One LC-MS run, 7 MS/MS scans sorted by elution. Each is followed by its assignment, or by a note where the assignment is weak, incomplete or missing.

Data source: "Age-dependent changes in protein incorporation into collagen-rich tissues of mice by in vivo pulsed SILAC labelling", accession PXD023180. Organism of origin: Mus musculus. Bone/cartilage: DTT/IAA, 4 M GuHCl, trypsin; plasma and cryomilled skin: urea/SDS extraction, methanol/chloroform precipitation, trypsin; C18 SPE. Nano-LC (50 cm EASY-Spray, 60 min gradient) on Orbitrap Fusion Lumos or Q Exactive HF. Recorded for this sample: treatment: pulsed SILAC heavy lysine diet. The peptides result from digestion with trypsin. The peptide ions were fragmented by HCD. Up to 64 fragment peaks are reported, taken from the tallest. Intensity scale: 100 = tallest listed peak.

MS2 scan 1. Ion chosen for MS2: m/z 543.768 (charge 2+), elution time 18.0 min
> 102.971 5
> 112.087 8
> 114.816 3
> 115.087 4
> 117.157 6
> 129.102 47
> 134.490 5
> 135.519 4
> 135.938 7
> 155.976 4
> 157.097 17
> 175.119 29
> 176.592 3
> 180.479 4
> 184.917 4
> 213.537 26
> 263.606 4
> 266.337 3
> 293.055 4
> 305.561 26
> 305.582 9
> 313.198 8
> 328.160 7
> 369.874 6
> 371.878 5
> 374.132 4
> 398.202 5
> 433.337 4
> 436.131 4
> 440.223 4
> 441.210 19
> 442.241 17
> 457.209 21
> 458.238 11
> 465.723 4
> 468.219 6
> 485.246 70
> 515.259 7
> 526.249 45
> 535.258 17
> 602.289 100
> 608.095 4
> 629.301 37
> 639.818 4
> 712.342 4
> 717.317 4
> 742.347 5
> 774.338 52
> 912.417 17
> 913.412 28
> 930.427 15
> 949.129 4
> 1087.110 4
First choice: GVRGDSGP(+15.99)P(+15.99)GR
Reliability: more likely than not
Alternative assignments: n/a
Annotation:
| m/z | ion |
|---|---|
| 602.289 | y6 |
| 485.246 | b5 |
| 774.338 | y8 |
| 129.102 | a2 |
| 629.301 | b7 |
| 175.119 | y1 |
| 913.412 | y9-NH3 |
| 457.209 | y9-NH3^2 |
| 441.210 | y4-NH3 |
| 535.258 | parent-NH3^2 |
| 157.097 | b2 |
| 912.417 | b10 |
| 458.238 | y4 |
| 112.087 | R-NH3 immonium |
| 313.198 | b3 |
| 328.160 | y3-NH3 |
| 515.259 | y5 |
| 468.219 | b5-NH3 |
| 742.347 | b8 |
| 440.223 | y4-H2O |
| 717.317 | y7 |
| 465.723 | y9^2 |

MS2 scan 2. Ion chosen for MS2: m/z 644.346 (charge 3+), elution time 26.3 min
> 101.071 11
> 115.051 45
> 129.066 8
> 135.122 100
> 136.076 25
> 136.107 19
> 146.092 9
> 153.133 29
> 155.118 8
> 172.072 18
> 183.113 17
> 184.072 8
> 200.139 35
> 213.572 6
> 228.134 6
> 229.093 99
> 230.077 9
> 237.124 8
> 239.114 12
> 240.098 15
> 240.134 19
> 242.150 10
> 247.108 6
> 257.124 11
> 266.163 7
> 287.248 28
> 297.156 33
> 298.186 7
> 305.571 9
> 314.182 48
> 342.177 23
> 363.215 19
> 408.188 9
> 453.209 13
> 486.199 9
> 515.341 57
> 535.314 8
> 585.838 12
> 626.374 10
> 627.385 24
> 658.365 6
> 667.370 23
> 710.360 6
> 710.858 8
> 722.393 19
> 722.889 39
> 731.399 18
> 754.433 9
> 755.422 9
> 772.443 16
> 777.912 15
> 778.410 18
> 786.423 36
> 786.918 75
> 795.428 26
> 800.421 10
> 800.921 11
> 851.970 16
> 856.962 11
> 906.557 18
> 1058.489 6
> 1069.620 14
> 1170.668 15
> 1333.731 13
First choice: GGNIQQYTYK(+6.02)QEPMK(+6.02)K(+6.02)
Reliability: almost certain
Alternative assignments: n/a
Source protein: Proteoglycan 4 (Prg4, Q9JM99)
Annotation:
| m/z | ion |
|---|---|
| 135.122 | y1-H2O |
| 229.093 | b3 |
| 786.918 | y12-NH3^2 |
| 515.341 | y4 |
| 314.182 | y5-NH3^2 |
| 115.051 | b2 |
| 722.889 | y11-NH3^2 |
| 786.423 | y12-H2O^2 |
| 200.139 | int(NI-CO) |
| 153.133 | y1 |
| 287.248 | y2 |
| 795.428 | y12^2 |
| 136.076 | Y immonium |
| 667.370 | y10^2 |
| 342.177 | b4 |
| 136.107 | y1-NH3 |
| 363.215 | int(PMK(+6.02)) |
| 722.393 | y11-H2O^2 |
| 172.072 | int(GN) |
| 731.399 | y11^2 |
| 906.557 | y7 |
| 772.443 | y6 |
| 851.970 | y13^2 |
| 1170.668 | y9 |
| 1069.620 | y8 |
| 1333.731 | y10 |
| 453.209 | b5-NH3 |
| 585.838 | y9^2 |
| 101.071 | Q immonium |
| 257.124 | int(QQ) |
| 242.150 | int(IQ) |
| 626.374 | y5-H2O |
| 754.433 | y6-H2O |
| 486.199 | int(QEPM) |
| 755.422 | y6-NH3 |
| 535.314 | y8^2 |
| 298.186 | int(YK(+6.02)) |
| 266.163 | int(MK(+6.02)) |
| 228.134 | int(NI) |
| 658.365 | y10-H2O^2 |

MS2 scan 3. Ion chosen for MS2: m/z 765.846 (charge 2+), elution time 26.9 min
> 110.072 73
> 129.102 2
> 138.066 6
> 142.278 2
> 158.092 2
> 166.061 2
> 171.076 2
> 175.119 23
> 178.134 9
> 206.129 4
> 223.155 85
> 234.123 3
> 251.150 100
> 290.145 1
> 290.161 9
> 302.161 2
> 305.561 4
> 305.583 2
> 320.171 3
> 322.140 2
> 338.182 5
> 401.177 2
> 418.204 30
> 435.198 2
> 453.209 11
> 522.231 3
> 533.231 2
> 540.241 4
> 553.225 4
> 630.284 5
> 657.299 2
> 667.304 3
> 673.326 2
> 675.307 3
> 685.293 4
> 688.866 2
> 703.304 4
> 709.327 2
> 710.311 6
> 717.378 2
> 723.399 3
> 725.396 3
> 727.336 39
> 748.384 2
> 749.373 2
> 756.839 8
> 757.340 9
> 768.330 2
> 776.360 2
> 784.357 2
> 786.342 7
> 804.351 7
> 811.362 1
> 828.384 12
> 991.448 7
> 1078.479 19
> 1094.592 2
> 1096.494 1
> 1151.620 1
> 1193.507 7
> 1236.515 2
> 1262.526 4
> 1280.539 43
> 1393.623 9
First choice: HLSDSYTPPDQDR
Reliability: almost certain
Alternative assignments: n/a
Source protein: Hyaluronan and proteoglycan link protein 1 (Hapln1, Q9QUP5)
Annotation:
| m/z | ion |
|---|---|
| 251.150 | b2 |
| 223.155 | a2 |
| 110.072 | H immonium |
| 1280.539 | y11 |
| 727.336 | y6 |
| 418.204 | y3 |
| 175.119 | y1 |
| 1078.479 | y9 |
| 828.384 | y7 |
| 453.209 | b4 |
| 1393.623 | y12 |
| 757.340 | parent-H2O^2 isotope |
| 756.839 | parent-H2O^2 |
| 991.448 | y8 |
| 1193.507 | y10 |
| 804.351 | b7 |
| 786.342 | b7-H2O |
| 710.311 | y6-NH3 |
| 338.182 | b3 |
| 630.284 | y5 |
| 540.241 | b5 |
| 553.225 | int(PPDQD) |
| 1262.526 | y11-H2O |
| 703.304 | b6 |
| 685.293 | b6-H2O |
| 320.171 | b3-H2O |
| 522.231 | b5-H2O |
| 675.307 | a6 |
| 533.231 | y4 |
| 401.177 | y3-NH3 |
| 435.198 | b4-H2O |
| 158.092 | y1-NH3 |
| 709.327 | y6-H2O |
| 776.360 | a7 |
| 811.362 | y7-NH3 |
| 290.145 | y2 |

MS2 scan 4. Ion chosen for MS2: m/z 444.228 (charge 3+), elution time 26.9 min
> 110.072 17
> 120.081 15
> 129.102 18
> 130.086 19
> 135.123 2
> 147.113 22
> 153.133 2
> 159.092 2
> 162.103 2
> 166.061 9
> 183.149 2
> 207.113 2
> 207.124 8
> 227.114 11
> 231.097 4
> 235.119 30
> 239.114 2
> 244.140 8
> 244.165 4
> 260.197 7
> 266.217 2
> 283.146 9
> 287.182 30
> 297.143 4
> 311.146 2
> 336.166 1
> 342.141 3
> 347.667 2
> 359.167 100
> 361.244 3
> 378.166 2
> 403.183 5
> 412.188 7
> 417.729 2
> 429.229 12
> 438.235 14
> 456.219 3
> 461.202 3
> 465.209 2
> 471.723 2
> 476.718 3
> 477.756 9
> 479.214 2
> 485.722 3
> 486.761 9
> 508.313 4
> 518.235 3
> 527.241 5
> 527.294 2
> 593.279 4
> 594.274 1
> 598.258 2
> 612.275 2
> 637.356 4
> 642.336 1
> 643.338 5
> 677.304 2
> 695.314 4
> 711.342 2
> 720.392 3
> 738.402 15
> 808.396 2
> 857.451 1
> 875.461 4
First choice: SRDPHTEFTLK
Reliability: almost certain
Alternative assignments: n/a
Source protein: Collagen alpha-1(XII) chain (Col12a1, Q60847)
Annotation:
| m/z | ion |
|---|---|
| 359.167 | b3 |
| 235.119 | int(PH) |
| 147.113 | y1 |
| 130.086 | y1-NH3 |
| 129.102 | y1-H2O |
| 110.072 | H immonium |
| 738.402 | y6 |
| 120.081 | F immonium |
| 438.235 | y7^2 |
| 429.229 | y7-H2O^2 |
| 227.114 | b2-NH3 |
| 477.756 | y8-H2O^2 |
| 486.761 | y8^2 |
| 244.140 | b2 |
| 207.124 | int(PH-CO) |
| 260.197 | y2 |
| 412.188 | b7^2 |
| 527.241 | b9-H2O^2 |
| 403.183 | b7-H2O^2 |
| 508.313 | y4 |
| 875.461 | y7 |
| 593.279 | b5 |
| 297.143 | b5^2 |
| 231.097 | int(TE) |
| 637.356 | y5 |
| 485.722 | b8^2 |
| 342.141 | b3-NH3 |
| 456.219 | b4 |
| 361.244 | y3 |
| 476.718 | b8-H2O^2 |
| 720.392 | y6-H2O |
| 347.667 | b6^2 |
| 465.209 | int(PHTE) |
| 479.214 | int(TEFT) |
| 612.275 | int(PHTEF) |
| 239.114 | int(HT) |
| 378.166 | int(TEF) |
| 677.304 | b6-NH3 |
| 336.166 | int(PHT) |
| 857.451 | y7-H2O |
| 594.274 | b5 isotope |

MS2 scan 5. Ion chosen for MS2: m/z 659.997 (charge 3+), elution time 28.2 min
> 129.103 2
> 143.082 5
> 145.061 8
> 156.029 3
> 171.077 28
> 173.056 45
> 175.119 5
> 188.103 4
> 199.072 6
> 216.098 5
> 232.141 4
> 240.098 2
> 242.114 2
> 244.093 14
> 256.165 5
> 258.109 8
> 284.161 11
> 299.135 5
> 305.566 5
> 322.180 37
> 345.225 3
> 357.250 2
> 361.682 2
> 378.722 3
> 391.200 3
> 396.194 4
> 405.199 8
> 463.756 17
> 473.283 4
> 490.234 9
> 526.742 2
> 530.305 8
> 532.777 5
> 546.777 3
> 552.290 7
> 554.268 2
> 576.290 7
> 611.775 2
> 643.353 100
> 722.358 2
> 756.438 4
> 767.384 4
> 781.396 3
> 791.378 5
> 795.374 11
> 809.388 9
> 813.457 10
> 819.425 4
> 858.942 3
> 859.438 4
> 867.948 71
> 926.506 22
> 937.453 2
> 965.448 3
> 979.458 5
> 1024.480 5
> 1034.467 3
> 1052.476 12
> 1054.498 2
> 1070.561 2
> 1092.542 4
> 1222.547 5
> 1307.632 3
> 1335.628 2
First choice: DGAPGRP(+15.99)GAP(+15.99)GSP(+15.99)GLP(+15.99)GQIGR
Reliability: more likely than not
Alternative assignments: n/a
Annotation:
| m/z | ion |
|---|---|
| 643.353 | y6 |
| 867.948 | y18^2 |
| 173.056 | b2 |
| 322.180 | y6^2 |
| 171.077 | int(P(+15.99)G) |
| 926.506 | y9 |
| 463.756 | y9^2 |
| 244.093 | b3 |
| 1052.476 | b12 |
| 284.161 | int(P(+15.99)GL) |
| 795.374 | b9 |
| 813.457 | y8 |
| 145.061 | a2 |
| 258.109 | int(P(+15.99)GS) |
| 530.305 | y5 |
| 552.290 | int(PGRP(+15.99)GA) |
| 1024.480 | a12 |
| 143.082 | int(P(+15.99)G-CO) |
| 1222.547 | b14 |
| 175.119 | y1 |
| 299.135 | int(P(+15.99)GQ) |
| 216.098 | a3 |
| 232.141 | y2 |
| 473.283 | y4 |
| 767.384 | a9 |
| 859.438 | y18-NH3^2 |
| 819.425 | y17^2 |
| 756.438 | y7 |
| 965.448 | b11 |
| 858.942 | y18-H2O^2 |
| 1307.632 | a15 |
| 378.722 | y7^2 |
| 1034.467 | b12-H2O |
| 345.225 | y3 |
| 554.268 | b6 |
| 1335.628 | b15 |
| 242.114 | int(P(+15.99)GA) |
| 611.775 | b14^2 |
| 1070.561 | y11 |
| 526.742 | b12^2 |
| 240.098 | int(P(+15.99)GS-H2O) |
| 937.453 | a11 |

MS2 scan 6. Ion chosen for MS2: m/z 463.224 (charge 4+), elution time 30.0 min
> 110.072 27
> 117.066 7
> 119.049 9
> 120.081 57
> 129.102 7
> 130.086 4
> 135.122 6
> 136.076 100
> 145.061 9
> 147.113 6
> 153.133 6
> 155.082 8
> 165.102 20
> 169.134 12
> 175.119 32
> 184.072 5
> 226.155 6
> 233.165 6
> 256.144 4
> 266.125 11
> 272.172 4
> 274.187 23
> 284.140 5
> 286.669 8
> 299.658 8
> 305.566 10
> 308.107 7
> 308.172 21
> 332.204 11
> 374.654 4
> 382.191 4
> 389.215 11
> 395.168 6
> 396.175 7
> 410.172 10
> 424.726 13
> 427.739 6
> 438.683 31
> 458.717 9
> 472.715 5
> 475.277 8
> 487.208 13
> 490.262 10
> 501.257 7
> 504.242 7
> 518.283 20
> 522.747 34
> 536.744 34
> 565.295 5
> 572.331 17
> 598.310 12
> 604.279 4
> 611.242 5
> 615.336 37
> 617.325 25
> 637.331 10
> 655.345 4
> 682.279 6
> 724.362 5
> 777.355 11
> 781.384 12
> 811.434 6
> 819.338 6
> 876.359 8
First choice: AGHESEAHGPVYPWR(+0.98)R
Reliability: highly likely
Alternative assignments: n/a
Source protein: Cartilage intermediate layer protein 2 (Cilp2, D3Z7H8)
Annotation:
| m/z | ion |
|---|---|
| 136.076 | Y immonium |
| 615.336 | y4 |
| 536.744 | b11^2 |
| 175.119 | y1 |
| 438.683 | b9^2 |
| 110.072 | H immonium |
| 308.172 | y4^2 |
| 518.283 | y3 |
| 487.208 | b10^2 |
| 598.310 | y4-NH3 |
| 332.204 | y2 |
| 266.125 | b3 |
| 410.172 | b8^2 |
| 458.717 | parent-H2O^4 |
| 876.359 | b9 |
| 155.082 | int(GP) |
| 299.658 | y4-NH3^2 |
| 501.257 | y3-NH3 |
| 395.168 | b4 |
| 682.279 | b7 |
| 819.338 | b8 |
| 611.242 | b6 |
| 284.140 | int(PW) |
| 256.144 | int(PW-CO) |
| 604.279 | int(YPWR(+0.98)) |

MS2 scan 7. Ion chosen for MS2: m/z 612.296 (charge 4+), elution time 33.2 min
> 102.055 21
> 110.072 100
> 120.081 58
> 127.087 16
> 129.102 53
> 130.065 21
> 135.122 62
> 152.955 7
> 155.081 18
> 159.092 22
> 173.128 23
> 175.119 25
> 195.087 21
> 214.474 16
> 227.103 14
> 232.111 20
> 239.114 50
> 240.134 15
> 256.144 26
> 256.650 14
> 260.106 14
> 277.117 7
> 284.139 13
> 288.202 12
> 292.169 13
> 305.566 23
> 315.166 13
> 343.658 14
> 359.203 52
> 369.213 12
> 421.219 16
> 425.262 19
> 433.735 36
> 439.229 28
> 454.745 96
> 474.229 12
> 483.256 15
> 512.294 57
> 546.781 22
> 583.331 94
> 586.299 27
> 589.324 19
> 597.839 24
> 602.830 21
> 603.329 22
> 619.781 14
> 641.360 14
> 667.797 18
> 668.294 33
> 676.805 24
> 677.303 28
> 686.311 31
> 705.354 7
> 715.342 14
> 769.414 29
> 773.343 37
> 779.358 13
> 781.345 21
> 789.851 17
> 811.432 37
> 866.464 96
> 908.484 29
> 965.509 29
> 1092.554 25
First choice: HTTVFENTNGHNPEPWASHLR picked at isotope +2
Reliability: almost certain
Alternative assignments: n/a
Source protein: Melanotransferrin (Meltf, Q9R0R1)
Annotation:
| m/z | ion |
|---|---|
| 110.072 | H immonium |
| 866.464 | y7 |
| 583.331 | y5 |
| 120.081 | F immonium |
| 512.294 | y4 |
| 239.114 | b2 |
| 433.735 | y7^2 |
| 668.294 | b12-NH3^2 |
| 769.414 | y6 |
| 677.303 | b12^2 isotope |
| 439.229 | b4 |
| 586.299 | b5 |
| 256.144 | int(PW-CO) |
| 1092.554 | y9 |
| 175.119 | y1 |
| 676.805 | b12^2 |
| 159.092 | W immonium |
| 546.781 | y9^2 |
| 102.055 | E immonium |
| 781.345 | b14-NH3^2 |
| 195.087 | int(GH) |
| 425.262 | y3 |
| 667.797 | b12-H2O^2 |
| 789.851 | b14^2 |
| 421.219 | b4-H2O |
| 715.342 | b6 |
| 256.650 | y4^2 |
| 619.781 | b11^2 |
| 227.103 | int(PE) |
| 284.139 | int(PW) |
| 292.169 | y5^2 |
| 288.202 | y2 |
| 277.117 | int(FE) |